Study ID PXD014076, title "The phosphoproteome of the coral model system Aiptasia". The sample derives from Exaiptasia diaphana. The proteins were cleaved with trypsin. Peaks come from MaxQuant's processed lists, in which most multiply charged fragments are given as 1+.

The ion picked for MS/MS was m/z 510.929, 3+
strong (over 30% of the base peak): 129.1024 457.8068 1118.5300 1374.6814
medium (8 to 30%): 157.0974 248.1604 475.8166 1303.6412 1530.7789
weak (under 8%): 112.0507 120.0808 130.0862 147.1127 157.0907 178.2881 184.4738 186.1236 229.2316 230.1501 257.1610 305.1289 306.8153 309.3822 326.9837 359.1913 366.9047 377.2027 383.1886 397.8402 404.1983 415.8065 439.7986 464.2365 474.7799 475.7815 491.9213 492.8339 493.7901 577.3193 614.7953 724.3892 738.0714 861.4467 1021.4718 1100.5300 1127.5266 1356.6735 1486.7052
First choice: GVAGKPC[Carbamidomethyl]HFTVETK, very strong, 99%
Molecular formula: C67H107N19O20S | Monoisotopic mass: 1529.7660 Da | Explained intensity: 74% | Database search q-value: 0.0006 | Neutral mass: 1529.765 Da | Residues the ladder does not order: G4-K5, T10-V11
Annotation:
147.1127 y1
248.1604 y2
377.2027 y3
577.3193 y5
724.3892 y6
861.4467 y7
1021.4718 y8
1118.5300 y9
1303.6412 y11
1374.6814 y12
491.9213 y13+++
157.0974 b2
404.1983 b8++
130.0862 y1-NH3
230.1501 y2-H2O
359.1913 y3-H2O
1356.6735 y12-H2O
129.1024 a2
1530.7789 prec
186.1236 GK internal
257.1610 AGK internal
120.0808 imm(F)